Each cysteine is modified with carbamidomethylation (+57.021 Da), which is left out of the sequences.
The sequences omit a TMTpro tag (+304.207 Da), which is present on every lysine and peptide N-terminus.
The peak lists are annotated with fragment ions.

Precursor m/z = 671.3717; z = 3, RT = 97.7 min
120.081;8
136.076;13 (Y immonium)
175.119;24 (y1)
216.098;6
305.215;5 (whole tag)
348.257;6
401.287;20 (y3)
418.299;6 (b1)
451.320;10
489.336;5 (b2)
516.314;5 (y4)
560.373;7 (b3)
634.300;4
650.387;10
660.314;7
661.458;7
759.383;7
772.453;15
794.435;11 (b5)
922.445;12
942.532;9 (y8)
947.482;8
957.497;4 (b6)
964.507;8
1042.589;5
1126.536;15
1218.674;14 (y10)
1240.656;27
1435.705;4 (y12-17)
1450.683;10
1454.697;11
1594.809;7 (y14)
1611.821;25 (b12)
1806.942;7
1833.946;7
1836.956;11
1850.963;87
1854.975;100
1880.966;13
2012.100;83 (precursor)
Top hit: IAAPDYIPTVEDILR, carrying a sodium ion in place of a proton (+21.982 Da) at an undetermined site - good, 90%
Organism: Rattus norvegicus

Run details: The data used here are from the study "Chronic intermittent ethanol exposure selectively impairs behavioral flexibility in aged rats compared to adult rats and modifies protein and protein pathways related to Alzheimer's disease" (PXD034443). The specimen is from Rattus norvegicus. Sample details: material: hippocampus; time: aged (70 weeks old at start); tmt mix: ethanol gavage and water gavage rats; fraction: 4. Cleaved with trypsin. The measurements were made on Q Exactive HF.